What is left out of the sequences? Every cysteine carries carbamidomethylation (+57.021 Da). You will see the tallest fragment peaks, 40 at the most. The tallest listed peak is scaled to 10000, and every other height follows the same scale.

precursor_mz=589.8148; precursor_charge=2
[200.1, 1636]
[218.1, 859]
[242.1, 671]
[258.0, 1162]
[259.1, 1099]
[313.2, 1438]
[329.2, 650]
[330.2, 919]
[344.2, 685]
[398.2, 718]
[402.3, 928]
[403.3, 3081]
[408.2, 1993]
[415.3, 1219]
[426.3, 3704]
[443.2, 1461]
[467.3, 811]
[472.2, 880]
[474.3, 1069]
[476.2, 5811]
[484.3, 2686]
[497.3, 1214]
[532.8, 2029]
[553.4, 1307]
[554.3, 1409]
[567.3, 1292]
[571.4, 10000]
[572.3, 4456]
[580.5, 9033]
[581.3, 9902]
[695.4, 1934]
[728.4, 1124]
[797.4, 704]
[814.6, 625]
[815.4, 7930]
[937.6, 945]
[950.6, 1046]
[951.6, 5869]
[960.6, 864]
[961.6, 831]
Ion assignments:
y2: 242.1
y4: 484.3
y6: 728.4
y7: 815.4
y7++: 408.2
y8: 951.6
y8++: 476.2
y9++: 532.8
b6: 695.4
b8: 937.6
y7-H2O: 797.4
a2: 200.1
y4-NH3 or y8-H2O++: 467.3
Potential peptides: {"NIK(+8.01)SEDEISK(+8.01)": "99%"}
Modified residues: a heavy SILAC label on K3 and a heavy SILAC label on K10; Chemical formula: C36[13C]12H83N9[15N]4O20; Precursor mass error: -0.9 ppm; Share of listed intensity explained: 36%; Backbone bonds with an ion: 6 of 9; From protein: Uncharacterized peptidase SAV1708 (SAV1708, Q99TF5); Protein positions: 129-138; Organism: Staphylococcus aureus; Precursor neutral mass: 1177.615 Da; Order not shown by the fragments: E5-D6, E7-I8, S9-K10

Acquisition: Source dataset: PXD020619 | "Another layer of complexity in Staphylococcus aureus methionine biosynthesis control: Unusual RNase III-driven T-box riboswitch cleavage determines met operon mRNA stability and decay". The biological material was derived from Staphylococcus aureus subsp. aureus str. Newman. For digestion, trypsin was used. MS2 resolution: low (0.5 m/z tolerance).